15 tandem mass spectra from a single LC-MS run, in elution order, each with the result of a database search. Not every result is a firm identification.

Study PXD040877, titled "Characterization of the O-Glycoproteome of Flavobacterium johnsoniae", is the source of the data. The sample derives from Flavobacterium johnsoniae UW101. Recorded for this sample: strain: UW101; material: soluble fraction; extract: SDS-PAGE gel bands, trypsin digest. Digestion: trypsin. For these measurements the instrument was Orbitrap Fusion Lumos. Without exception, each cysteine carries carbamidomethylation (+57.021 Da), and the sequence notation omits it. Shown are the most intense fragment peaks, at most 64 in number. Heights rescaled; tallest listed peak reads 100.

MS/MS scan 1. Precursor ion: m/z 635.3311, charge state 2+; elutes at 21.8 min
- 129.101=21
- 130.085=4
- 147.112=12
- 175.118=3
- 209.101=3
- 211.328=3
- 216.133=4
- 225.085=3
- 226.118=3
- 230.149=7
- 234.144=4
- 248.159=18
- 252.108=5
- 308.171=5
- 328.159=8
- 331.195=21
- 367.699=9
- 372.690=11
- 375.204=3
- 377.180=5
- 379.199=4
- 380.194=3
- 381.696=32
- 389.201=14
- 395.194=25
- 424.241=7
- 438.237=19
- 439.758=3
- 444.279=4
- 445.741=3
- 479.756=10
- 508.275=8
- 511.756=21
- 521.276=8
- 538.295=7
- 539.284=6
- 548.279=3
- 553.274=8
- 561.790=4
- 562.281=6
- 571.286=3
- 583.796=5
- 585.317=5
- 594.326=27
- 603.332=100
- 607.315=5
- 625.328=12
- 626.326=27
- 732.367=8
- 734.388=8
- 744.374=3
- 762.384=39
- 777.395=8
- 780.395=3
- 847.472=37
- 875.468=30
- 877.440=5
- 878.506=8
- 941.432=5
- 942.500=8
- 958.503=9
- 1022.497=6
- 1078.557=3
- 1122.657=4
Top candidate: (ac)-REPISHIM(ox)TK
Probability: 0.85
Lower-ranked matches: none close
Explained intensity: 75%
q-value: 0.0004
Protein's organism: Flavobacterium johnsoniae
Annotation:
129.101	y1-H2O
130.085	y1-NH3
147.112	y1
230.149	y2-H2O
248.159	y2
328.159	b2
331.195	y3-CH4SO
372.690	b6-H2O²⁺
377.180	y3-H2O
381.696	b6²⁺
395.194	y3
438.237	b7²⁺
444.279	y4-CH4SO
508.275	y4
511.756	b8²⁺
538.295	b4
553.274	b9-H2O²⁺
562.281	b9²⁺
603.332	precursor-CH4SO²⁺
607.315	b5-H2O
625.328	b5
626.326	precursor-H2O²⁺
732.367	y6
734.388	a6
744.374	b6-H2O
762.384	b6
847.472	a7
875.468	b7
878.506	y8-CH4SO
942.500	y8
958.503	b8-CH4SO
1022.497	b8

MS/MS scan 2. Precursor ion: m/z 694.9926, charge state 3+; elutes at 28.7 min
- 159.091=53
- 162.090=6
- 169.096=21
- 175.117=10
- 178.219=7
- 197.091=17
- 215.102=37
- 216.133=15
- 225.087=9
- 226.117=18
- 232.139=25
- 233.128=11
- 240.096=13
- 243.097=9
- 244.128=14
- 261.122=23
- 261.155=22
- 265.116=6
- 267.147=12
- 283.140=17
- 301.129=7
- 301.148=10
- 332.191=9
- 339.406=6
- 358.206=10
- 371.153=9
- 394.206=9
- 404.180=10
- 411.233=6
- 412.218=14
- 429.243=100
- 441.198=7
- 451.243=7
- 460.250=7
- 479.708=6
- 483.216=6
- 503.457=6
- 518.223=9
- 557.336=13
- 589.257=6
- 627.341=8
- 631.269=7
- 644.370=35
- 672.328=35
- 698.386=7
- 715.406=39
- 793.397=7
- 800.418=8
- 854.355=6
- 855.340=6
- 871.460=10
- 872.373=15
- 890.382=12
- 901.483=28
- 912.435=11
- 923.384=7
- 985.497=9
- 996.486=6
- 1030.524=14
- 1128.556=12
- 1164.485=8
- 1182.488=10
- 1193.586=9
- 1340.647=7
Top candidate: (ac)-AEQEDKFYEWASKPANK
Probability: 0.90
Lower-ranked matches: none close
Explained intensity: 62%
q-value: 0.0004
Protein's organism: Flavobacterium johnsoniae
Annotation:
159.091	imm W
169.096	internal PA
215.102	a2
216.133	internal SK
225.087	b2-H2O
243.097	b2
244.128	y2-NH3
261.155	y2
283.140	internal PAN
332.191	y3
358.206	y7²⁺
371.153	b3
411.233	y4-H2O
412.218	y4-NH3
429.243	y4
451.243	y8²⁺
518.223	b8-H2O²⁺
557.336	y5
627.341	y6-NH3
644.370	y6
715.406	y7
872.373	b7-H2O
890.382	b7
901.483	y8
912.435	y15-NH3²⁺
1030.524	y9
1164.485	b9-H2O
1182.488	b9
1193.586	y10
1340.647	y11

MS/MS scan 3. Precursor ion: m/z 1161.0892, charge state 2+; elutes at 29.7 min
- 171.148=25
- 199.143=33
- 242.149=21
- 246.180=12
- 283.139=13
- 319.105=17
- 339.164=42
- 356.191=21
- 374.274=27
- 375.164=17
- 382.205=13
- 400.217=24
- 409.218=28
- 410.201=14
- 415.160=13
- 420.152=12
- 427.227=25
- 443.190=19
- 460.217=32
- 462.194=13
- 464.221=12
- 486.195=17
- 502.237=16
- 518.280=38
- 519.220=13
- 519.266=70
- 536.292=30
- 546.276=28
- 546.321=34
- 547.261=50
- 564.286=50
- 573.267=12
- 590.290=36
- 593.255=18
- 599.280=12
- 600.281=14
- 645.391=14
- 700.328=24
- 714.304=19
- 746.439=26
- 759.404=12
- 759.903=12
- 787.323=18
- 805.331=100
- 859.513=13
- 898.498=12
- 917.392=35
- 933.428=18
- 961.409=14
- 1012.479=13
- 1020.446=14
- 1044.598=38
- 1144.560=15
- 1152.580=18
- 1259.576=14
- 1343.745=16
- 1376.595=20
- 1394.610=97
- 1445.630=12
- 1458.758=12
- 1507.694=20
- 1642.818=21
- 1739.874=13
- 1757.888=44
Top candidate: QLNAHPW(ox)DALDANLTVGDKVK
Probability: 0.75
Lower-ranked matches: none close
Annotation:
242.149	b2
246.180	y2
339.164	b3-NH3
356.191	b3
374.274	y3
400.217	internal ANLT
409.218	b4-H2O
410.201	b4-NH3
415.160	internal PW(ox)D
427.227	b4
486.195	internal PW(ox)DA
536.292	a5
546.276	b5-H2O
546.321	y5
547.261	b5-NH3
564.286	b5
573.267	b10-NH3²⁺
599.280	internal PW(ox)DAL
645.391	y6
714.304	internal PW(ox)DALD
746.439	y7
859.513	y8
961.409	b8-NH3
1044.598	y10
1152.580	precursor-NH3²⁺
1259.576	b11-H2O
1343.745	y13
1445.630	b13-NH3
1739.874	y16-H2O
1757.888	y16

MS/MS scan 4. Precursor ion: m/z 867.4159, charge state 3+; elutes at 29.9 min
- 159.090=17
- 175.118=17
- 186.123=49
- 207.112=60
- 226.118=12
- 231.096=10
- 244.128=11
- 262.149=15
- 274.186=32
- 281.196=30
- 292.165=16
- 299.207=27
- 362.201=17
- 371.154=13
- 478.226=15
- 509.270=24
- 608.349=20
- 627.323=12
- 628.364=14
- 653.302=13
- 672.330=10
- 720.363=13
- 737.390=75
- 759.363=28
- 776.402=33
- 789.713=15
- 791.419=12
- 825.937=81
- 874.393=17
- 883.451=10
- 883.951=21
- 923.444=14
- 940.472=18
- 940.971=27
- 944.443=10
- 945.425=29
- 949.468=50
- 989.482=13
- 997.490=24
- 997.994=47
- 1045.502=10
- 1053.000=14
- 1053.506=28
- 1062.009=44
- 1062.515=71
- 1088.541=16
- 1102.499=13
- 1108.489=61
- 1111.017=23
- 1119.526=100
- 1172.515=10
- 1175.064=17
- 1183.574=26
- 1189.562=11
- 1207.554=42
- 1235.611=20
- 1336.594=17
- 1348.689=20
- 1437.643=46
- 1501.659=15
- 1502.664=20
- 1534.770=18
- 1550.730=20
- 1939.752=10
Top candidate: AYKDENNDVWLFRPDENYK(me2)R
Probability: 0.85
Lower-ranked matches: none close
Explained intensity: 57%
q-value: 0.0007
Protein's organism: Flavobacterium johnsoniae
Annotation:
159.090	imm W
175.118	y1
207.112	a2
244.128	internal KD
292.165	internal YK
478.226	b4
608.349	y4
720.363	y5-NH3
737.390	y5
776.402	y11²⁺
825.937	y12²⁺
883.451	y13²⁺
940.472	y14²⁺
940.971	y14²⁺ 13C
949.468	y7
997.490	y15²⁺
997.994	y15²⁺ 13C
1053.000	y16-H2O²⁺
1053.506	y16-NH3²⁺
1062.009	y16²⁺
1062.515	y16²⁺ 13C
1088.541	y8-NH3
1111.017	y17-NH3²⁺
1119.526	y17²⁺
1175.064	y18-NH3²⁺
1183.574	y18²⁺
1235.611	y9-NH3
1348.689	y10-NH3
1534.770	y11-NH3

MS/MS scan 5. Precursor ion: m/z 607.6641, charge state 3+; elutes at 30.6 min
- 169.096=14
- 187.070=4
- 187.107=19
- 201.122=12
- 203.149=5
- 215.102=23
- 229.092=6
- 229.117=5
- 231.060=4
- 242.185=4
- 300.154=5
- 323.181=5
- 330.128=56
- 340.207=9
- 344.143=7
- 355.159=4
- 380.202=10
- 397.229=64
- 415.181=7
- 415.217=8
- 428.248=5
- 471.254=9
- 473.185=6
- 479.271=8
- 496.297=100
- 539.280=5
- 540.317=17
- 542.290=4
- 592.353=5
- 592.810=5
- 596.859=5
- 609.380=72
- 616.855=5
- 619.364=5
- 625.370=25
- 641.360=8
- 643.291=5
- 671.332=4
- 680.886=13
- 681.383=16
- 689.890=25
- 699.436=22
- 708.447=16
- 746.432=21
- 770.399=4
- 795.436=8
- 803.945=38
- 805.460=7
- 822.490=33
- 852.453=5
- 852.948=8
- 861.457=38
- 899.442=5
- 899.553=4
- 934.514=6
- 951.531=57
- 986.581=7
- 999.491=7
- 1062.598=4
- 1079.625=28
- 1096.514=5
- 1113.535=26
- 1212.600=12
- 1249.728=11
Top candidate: VDDLEGLKENVIVGHR(me2)
Probability: 0.90
Lower-ranked matches: none close
Explained intensity: 88%
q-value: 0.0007
Protein's organism: Flavobacterium johnsoniae
Annotation:
187.070	internal EG
187.107	a2
201.122	internal DL-CO
203.149	y1
215.102	b2
229.117	internal DL
231.060	internal DD
242.185	internal LK
300.154	internal LEG
323.181	y2-NH3
330.128	b3
340.207	y2
344.143	internal DDL
380.202	y3-NH3
397.229	y3
415.181	internal DLEG
428.248	internal EGLK
471.254	internal KENV
473.185	internal DDLE
479.271	y4-NH3
496.297	y4
540.317	y9²⁺
592.353	y5-NH3
596.859	y10²⁺
609.380	y5
616.855	y11-NH3²⁺
625.370	y11²⁺
680.886	y12-H2O²⁺
681.383	y12-NH3²⁺
689.890	y12²⁺
708.447	y6
746.432	y13²⁺
795.436	y14-NH3²⁺
803.945	y14²⁺
805.460	y7-NH3
822.490	y7
852.948	y15-NH3²⁺
861.457	y15²⁺
934.514	y8-NH3
951.531	y8
999.491	b9
1062.598	y9-NH3
1079.625	y9
1096.514	b10-NH3
1113.535	b10
1212.600	b11
1249.728	y11

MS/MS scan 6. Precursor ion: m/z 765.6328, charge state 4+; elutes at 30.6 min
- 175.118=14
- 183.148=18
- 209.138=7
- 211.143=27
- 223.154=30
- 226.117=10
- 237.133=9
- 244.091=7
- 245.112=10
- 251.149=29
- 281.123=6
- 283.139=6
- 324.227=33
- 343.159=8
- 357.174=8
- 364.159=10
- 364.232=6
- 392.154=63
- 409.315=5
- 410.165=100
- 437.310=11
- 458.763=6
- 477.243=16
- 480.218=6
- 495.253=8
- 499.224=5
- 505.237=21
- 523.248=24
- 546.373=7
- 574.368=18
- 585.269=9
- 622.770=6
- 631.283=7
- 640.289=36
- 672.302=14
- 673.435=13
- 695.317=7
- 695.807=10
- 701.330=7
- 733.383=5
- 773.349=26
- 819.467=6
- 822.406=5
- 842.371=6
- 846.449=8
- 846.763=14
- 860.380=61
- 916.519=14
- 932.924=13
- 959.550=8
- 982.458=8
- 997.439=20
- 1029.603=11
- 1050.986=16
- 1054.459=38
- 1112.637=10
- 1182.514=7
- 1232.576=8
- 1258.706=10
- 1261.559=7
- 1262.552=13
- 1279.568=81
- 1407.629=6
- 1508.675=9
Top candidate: E(me)EHIPILIHVNELTQPQGHSTSGSHER
Probability: 0.45
Lower-ranked matches: EE(me)HIPILIHVNELTQPQGHSTSGSHER [0.45]
Protein's organism: Flavobacterium johnsoniae
Annotation, assuming the first:
175.118	y1
183.148	internal IP-CO
209.138	internal HV-CO
211.143	internal IP
223.154	internal HI-CO
226.117	internal QP
237.133	internal HV
244.091	internal NE
245.112	a2
251.149	internal HI
283.139	internal PQG
324.227	internal IPI
343.159	internal VNE
357.174	internal NEL
364.232	internal LIH
392.154	b3-H2O
410.165	b3
437.310	internal IPIL
477.243	internal EHIP
480.218	internal HVNE
495.253	a4
499.224	y9²⁺
505.237	b4-H2O
523.248	b4
574.368	internal PILIH
585.269	y5
631.283	y12-H2O²⁺
640.289	y12²⁺
672.302	y6
673.435	internal PILIHV
695.317	y13-H2O²⁺
695.807	y13-NH3²⁺
733.383	b6
773.349	y7
842.371	y8-H2O
860.380	y8
932.924	y17²⁺
959.550	b8
982.458	y18²⁺
997.439	y9
1050.986	y19²⁺
1054.459	y10
1182.514	y11
1261.559	y12-H2O
1262.552	y12-NH3
1279.568	y12
1407.629	y13
1508.675	y14

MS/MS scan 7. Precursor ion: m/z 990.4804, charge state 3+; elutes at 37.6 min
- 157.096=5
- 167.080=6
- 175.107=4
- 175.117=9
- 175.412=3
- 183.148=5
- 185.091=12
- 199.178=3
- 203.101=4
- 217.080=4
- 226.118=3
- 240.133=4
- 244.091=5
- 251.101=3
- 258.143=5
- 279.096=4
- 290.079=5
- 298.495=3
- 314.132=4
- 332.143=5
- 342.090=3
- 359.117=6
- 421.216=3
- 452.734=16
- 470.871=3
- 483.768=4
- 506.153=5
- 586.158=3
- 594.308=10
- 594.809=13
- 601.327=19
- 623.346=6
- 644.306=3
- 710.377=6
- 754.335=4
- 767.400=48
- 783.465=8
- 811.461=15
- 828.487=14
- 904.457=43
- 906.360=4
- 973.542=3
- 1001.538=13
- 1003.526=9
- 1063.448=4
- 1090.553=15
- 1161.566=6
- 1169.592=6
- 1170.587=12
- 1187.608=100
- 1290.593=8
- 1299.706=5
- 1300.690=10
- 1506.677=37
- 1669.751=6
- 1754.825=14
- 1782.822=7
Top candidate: TTEIRPIW(kyn)CETDYLPSVHGSSLFTR
Probability: 0.90
Lower-ranked matches: none close
Explained intensity: 82%
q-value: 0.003
Protein's organism: Flavobacterium johnsoniae
Annotation:
175.107	a2
175.117	y1
185.091	b2-H2O
203.101	b2
217.080	internal TD
251.101	internal DY-CO
279.096	internal DY
290.079	internal CE
314.132	b3-H2O
332.143	b3
421.216	internal PSVH
452.734	y8²⁺
506.153	internal CETD
594.308	y11²⁺
594.809	y11²⁺ 13C
601.327	b5
623.346	y5
710.377	y6
767.400	y7
783.465	a7
811.461	b7
904.457	y8
973.542	a8
1001.538	b8
1003.526	y9
1090.553	y10
1161.566	b9
1169.592	y11-H2O
1170.587	y11-NH3
1187.608	y11
1300.690	y12
1506.677	b12
1669.751	b13
1754.825	a14
1782.822	b14

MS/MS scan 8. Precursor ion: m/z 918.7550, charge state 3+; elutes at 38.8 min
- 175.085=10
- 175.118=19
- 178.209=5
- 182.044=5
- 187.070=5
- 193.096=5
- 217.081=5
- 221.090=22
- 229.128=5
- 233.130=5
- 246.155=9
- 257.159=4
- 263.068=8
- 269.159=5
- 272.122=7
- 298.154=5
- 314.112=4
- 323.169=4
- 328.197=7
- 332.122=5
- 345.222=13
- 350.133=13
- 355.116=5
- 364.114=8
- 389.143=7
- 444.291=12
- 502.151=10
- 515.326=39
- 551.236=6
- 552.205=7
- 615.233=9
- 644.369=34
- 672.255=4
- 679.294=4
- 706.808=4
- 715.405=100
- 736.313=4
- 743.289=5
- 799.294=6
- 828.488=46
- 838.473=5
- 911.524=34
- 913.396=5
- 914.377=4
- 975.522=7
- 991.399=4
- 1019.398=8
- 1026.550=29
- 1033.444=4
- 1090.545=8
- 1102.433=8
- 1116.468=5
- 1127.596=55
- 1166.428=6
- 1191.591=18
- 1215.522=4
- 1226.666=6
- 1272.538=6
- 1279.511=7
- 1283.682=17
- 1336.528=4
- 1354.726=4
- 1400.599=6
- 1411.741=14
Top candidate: YGEWLGCHM(diox)IGAGVTDM(ox)IAEAVVAR
Probability: 0.45
Lower-ranked matches: YGEW(diox)LGCHMIGAGVTDM(ox)IAEAVVAR [0.40]
Protein's organism: Flavobacterium johnsoniae
Annotation, assuming the first:
175.118	y1
187.070	internal GE
193.096	a2
217.081	internal TD
221.090	b2
229.128	y2-NH3
246.155	y2
263.068	internal DM(ox)
272.122	internal AEA
328.197	y3-NH3
332.122	b3-H2O
345.222	y3
350.133	b3
355.116	internal GCH
364.114	internal TDM(ox)
444.291	y4
515.326	y5
644.369	y6
715.405	y7
828.488	y8
911.524	y9-CH4SO
975.522	y9
1026.550	y10-CH4SO
1090.545	y10
1127.596	y11-CH4SO
1166.428	b9
1191.591	y11
1226.666	y12-CH4SO
1279.511	b10
1283.682	y13-CH4SO
1336.528	b11
1354.726	y14-CH4SO
1411.741	y15-CH4SO

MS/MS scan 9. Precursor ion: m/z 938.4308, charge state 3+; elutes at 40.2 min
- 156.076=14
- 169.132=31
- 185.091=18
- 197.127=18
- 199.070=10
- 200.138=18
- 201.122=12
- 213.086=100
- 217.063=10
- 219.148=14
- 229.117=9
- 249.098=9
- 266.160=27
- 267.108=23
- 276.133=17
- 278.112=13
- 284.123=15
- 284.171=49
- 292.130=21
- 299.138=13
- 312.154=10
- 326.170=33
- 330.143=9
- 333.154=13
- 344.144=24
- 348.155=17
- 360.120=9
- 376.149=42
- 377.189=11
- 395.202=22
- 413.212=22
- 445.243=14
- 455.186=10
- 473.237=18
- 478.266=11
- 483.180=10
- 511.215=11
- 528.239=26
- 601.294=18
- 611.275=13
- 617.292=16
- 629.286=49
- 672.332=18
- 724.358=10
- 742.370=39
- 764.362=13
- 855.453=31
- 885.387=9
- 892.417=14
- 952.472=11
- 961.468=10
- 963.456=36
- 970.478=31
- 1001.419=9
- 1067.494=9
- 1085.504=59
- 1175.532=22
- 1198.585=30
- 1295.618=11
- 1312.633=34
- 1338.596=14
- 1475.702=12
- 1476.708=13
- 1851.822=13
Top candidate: M(diox)KPDLFQAPDYYNLDDLLTDEHK
Probability: 0.90
Lower-ranked matches: none close
Explained intensity: 78%
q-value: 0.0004
Protein's organism: Flavobacterium johnsoniae
Annotation:
185.091	internal PD-CO
201.122	internal DL-CO
213.086	internal PD
229.117	internal DL
249.098	internal EH-H2O
266.160	y2-H2O
267.108	internal EH
276.133	internal FQ
278.112	internal YN
284.123	internal APD
284.171	y2
292.130	b2
326.170	internal PDL
344.144	internal LDD
376.149	internal PDY
395.202	y3-H2O
413.212	y3
473.237	internal PDLF
483.180	internal TDEH
511.215	y4-NH3
528.239	y4
601.294	internal PDLFQ
611.275	y5-H2O
617.292	b5
629.286	y5
672.332	internal PDLFQA
724.358	y6-H2O
742.370	y6
764.362	b6
855.453	y7
892.417	b7
952.472	y8-H2O
963.456	b8
970.478	y8
1067.494	y9-H2O
1085.504	y9
1175.532	b10
1198.585	y10
1312.633	y11
1338.596	b11
1475.702	y12
1476.708	y12 13C

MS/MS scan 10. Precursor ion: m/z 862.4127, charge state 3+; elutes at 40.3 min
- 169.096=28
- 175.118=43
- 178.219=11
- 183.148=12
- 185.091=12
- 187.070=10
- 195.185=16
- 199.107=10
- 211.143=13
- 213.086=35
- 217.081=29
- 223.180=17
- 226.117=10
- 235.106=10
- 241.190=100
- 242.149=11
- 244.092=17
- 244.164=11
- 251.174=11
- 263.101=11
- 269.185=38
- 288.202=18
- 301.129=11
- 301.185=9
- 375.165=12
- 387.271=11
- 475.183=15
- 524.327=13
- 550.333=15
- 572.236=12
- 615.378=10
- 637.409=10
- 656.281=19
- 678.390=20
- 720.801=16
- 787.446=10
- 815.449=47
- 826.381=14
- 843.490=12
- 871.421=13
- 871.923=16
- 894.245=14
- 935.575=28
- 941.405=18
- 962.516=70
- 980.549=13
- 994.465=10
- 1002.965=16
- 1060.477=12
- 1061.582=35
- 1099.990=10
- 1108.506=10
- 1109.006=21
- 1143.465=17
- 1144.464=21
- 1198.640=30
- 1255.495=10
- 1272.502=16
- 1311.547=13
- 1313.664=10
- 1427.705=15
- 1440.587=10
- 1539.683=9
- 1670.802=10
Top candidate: (ac)-IITPDFDANENDHVFHQYVLR
Probability: 0.80
Lower-ranked matches: none close
Annotation:
175.118	y1
185.091	internal PD-CO
187.070	internal DA
199.107	internal TP
213.086	internal PD
235.106	internal DF-CO
241.190	a2
244.092	internal NE
251.174	b2-H2O
263.101	internal DF
269.185	b2
288.202	y2
387.271	y3
475.183	internal PDFD
550.333	y4
678.390	y5
815.449	y6
871.421	y14²⁺
871.923	y14²⁺ 13C
962.516	y7
1061.582	y8
1099.990	b18²⁺
1108.506	y18²⁺
1109.006	y18²⁺ 13C
1198.640	y9
1313.664	y10
1427.705	y11
1670.802	y13

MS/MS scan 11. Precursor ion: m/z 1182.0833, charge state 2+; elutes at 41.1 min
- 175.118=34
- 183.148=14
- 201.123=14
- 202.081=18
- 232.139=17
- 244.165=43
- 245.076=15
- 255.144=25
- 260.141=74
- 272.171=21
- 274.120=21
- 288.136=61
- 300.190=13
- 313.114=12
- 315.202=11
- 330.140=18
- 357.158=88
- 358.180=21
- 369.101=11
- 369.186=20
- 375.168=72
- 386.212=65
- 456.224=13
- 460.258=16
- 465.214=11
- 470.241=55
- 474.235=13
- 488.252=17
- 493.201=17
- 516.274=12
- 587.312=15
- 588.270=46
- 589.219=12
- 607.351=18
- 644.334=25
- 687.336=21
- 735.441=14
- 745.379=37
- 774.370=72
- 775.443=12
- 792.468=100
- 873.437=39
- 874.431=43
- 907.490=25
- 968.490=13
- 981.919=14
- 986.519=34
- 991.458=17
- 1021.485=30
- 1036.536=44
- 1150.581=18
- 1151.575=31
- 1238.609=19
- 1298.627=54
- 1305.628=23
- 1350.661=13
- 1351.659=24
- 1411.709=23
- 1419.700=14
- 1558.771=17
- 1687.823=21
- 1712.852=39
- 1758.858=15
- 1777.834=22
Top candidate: (carb)-MLSIVPLM(ox)NGGGLFETGAGGSAPK
Probability: 0.85
Lower-ranked matches: none close
Explained intensity: 41%
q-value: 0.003
Protein's organism: Flavobacterium johnsoniae
Annotation:
202.081	internal GGS
244.165	y2
260.141	a2
288.136	b2
300.190	internal SIV
315.202	y3
357.158	b3-H2O
358.180	internal PLM(ox)
375.168	b3
460.258	a4
470.241	b4-H2O
488.252	b4
516.274	y6
587.312	b5
644.334	y8
745.379	y9
874.431	y10
1021.485	y11
1305.628	y15
1419.700	y16
1712.852	y19-CH4SO
1758.858	b17-H2O

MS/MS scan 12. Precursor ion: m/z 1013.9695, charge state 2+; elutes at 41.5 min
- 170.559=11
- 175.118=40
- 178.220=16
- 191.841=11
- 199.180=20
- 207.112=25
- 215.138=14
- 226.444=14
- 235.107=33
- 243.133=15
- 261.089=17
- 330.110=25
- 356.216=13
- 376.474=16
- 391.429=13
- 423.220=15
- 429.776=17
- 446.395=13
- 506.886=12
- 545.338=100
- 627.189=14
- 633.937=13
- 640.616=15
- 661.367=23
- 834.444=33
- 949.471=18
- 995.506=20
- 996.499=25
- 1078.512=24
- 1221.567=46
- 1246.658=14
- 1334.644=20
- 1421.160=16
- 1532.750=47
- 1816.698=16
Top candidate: SFMEPTIE(me)EDEFGQVVR
Probability: 0.90
Lower-ranked matches: none close
Explained intensity: 37%
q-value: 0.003
Protein's organism: Flavobacterium johnsoniae
Annotation:
175.118	y1
207.112	a2
235.107	b2
834.444	y7
949.471	y8
1078.512	y9
1221.567	y10
1334.644	y11
1532.750	y13

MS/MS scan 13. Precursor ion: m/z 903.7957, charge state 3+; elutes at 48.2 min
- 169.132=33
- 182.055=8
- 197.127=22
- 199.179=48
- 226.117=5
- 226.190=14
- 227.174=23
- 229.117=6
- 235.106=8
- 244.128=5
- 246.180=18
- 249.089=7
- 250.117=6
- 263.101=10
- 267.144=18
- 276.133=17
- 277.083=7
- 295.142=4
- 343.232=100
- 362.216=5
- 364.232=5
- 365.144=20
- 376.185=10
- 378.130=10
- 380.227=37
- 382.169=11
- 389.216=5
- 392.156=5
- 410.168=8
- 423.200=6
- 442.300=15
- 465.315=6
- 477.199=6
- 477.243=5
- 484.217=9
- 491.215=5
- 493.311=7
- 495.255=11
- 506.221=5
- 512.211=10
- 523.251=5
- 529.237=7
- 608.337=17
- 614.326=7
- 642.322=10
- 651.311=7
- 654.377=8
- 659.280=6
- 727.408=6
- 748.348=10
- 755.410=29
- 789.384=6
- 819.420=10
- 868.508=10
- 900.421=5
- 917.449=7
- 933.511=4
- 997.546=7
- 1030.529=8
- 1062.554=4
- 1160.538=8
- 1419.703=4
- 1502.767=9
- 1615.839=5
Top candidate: ILH(ox)IDFFQLFDDKEITM(ox)EVPVK
Probability: 0.75
Lower-ranked matches: none close
Annotation:
169.132	internal VP-CO
197.127	internal VP
199.179	a2
227.174	b2
229.117	internal ID
235.106	internal DF-CO
244.128	internal DK
246.180	y2
249.089	internal TM(ox)
263.101	internal DF
267.144	internal LH(ox)
276.133	internal FQ
277.083	internal M(ox)E
295.142	internal FF
343.232	y3
362.216	b3-H2O
376.185	internal IDF
378.130	internal FDD
380.227	b3
382.169	internal H(ox)ID
389.216	internal FQL
410.168	internal DFF
423.200	internal FFQ
442.300	y4
465.315	a4
477.199	internal TM(ox)EV
491.215	internal EITM(ox)
493.311	b4
495.255	internal LH(ox)ID
506.221	internal FDDK
523.251	internal IDFF
529.237	internal H(ox)IDF
608.337	b5
654.377	y6-CH4SO
727.408	a6
755.410	b6
819.420	y7
868.508	y8-CH4SO
997.546	y9-CH4SO
1030.529	b8
1419.703	y12
1502.767	y13-CH4SO
1615.839	y14-CH4SO

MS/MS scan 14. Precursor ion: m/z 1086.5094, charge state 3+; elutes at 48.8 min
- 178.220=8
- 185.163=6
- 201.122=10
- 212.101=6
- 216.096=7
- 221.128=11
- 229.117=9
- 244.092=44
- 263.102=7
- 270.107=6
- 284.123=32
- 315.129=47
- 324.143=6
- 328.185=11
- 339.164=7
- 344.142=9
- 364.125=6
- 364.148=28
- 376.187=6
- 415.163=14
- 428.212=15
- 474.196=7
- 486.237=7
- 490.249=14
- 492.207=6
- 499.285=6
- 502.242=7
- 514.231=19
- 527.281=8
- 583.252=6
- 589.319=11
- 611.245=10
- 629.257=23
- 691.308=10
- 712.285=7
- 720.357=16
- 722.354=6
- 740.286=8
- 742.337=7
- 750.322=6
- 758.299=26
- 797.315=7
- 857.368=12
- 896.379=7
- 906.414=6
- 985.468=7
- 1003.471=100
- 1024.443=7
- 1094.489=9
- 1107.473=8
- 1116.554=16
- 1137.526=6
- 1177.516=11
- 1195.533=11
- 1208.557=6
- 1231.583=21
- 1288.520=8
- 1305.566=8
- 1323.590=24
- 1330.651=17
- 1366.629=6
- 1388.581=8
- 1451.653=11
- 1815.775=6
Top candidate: N(deam)QAIVWHDETQGATFDIVDIPADMVDEVK
Probability: 0.90
Lower-ranked matches: NQ(deam)AIVWHDETQGATFDIVDIPADMVDEVK [0.05]
Explained intensity: 70%
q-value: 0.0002
Protein's organism: Flavobacterium johnsoniae
Annotation, assuming the first:
201.122	internal DI-CO
216.096	a2
229.117	internal DI
244.092	b2
263.102	internal FD
284.123	internal PAD
315.129	b3
324.143	internal WH
328.185	internal DIV
344.142	internal VDE
364.148	internal TFD
376.187	internal FDI
415.163	internal PADM
428.212	b4
490.249	y4
499.285	a5
502.242	y9²⁺
514.231	internal PADMV
527.281	b5
589.319	y5
629.257	internal PADMVD
720.357	y6
906.414	y8
985.468	y9-H2O
1003.471	y9
1094.489	b9
1116.554	y10
1177.516	b10-H2O
1195.533	b10
1231.583	y11
1323.590	b11
1330.651	y12
1451.653	b13

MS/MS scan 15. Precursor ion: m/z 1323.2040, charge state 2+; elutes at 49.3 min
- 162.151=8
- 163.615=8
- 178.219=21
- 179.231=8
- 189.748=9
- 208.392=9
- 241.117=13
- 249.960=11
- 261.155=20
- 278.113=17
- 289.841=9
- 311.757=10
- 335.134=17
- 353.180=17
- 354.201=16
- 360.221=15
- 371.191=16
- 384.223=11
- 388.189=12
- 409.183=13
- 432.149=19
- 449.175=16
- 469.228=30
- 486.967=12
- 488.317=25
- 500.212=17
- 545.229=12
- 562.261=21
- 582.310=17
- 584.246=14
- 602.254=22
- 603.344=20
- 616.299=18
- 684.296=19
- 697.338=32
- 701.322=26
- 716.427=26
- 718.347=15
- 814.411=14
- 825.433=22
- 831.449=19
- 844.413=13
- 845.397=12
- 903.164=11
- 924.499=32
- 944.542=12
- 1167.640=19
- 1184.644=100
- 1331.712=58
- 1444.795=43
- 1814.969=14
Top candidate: GNYNLGVLEQIIFPE(me)IDIDKVNK
Probability: 0.85
Lower-ranked matches: none close
Explained intensity: 67%
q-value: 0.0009
Protein's organism: Flavobacterium johnsoniae
Annotation:
241.117	internal PE(me)
261.155	y2
278.113	internal NY
335.134	b3
353.180	internal LEQ-H2O
354.201	internal PE(me)I
360.221	y3
371.191	internal LEQ
384.223	internal NLGV
432.149	b4-NH3
449.175	b4
469.228	internal PE(me)ID
488.317	y4
545.229	b5-NH3
562.261	b5
582.310	internal PE(me)IDI
602.254	b6-NH3
603.344	y5
697.338	internal PE(me)IDID
701.322	b7-NH3
716.427	y6
718.347	b7
814.411	b8-NH3
944.542	y8
1184.644	y10
1331.712	y11
1444.795	y12
1814.969	b16